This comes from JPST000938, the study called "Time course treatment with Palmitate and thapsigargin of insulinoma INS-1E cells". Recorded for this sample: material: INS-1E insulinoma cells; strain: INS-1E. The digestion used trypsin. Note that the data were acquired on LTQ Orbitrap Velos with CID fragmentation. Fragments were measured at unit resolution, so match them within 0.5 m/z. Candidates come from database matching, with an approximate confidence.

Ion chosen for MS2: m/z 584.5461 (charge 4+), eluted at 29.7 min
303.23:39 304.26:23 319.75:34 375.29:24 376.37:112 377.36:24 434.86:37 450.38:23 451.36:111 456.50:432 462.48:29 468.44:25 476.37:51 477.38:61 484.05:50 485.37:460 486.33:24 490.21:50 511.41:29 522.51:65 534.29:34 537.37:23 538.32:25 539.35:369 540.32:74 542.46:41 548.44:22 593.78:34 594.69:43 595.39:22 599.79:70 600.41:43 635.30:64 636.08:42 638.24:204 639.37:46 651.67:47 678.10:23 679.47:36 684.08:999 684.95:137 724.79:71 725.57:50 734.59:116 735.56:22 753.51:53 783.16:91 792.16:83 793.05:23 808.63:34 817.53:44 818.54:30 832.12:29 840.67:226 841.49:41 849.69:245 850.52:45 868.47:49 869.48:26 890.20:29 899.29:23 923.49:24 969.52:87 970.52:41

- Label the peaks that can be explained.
  375.29 y3+
376.37 b1+
377.36 b1+ isotope
456.50 y9+++
485.37 b6++
539.35 b2+
540.32 b2+ isotope
638.24 b3+
639.37 b3+ isotope
684.08 y9++
734.59 y10++
753.51 b4+
783.16 y11-H2O++
792.16 y11++
849.69 y12++
868.47 b5+
869.48 b5+ isotope
969.52 b6+
970.52 b6+ isotope

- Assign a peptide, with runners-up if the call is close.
  [iTRAQ8plex]-AYVDDTPADEM[Oxidation]K[iTRAQ8plex]AER
Estimated probability: 0.99

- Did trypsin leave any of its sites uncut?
  Cleavage was missed after K12, for a total of 1.

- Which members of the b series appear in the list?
  b1, b2, b3, b4, b5 and b6.

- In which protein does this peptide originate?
  Bifunctional glutamate/proline--tRNA ligase (Eprs1, A0A8I6GJ92, Rattus norvegicus), residues 289 to 303 (shared; other genes: 1).

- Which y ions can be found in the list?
  y3, y9, y10, y11 and y12.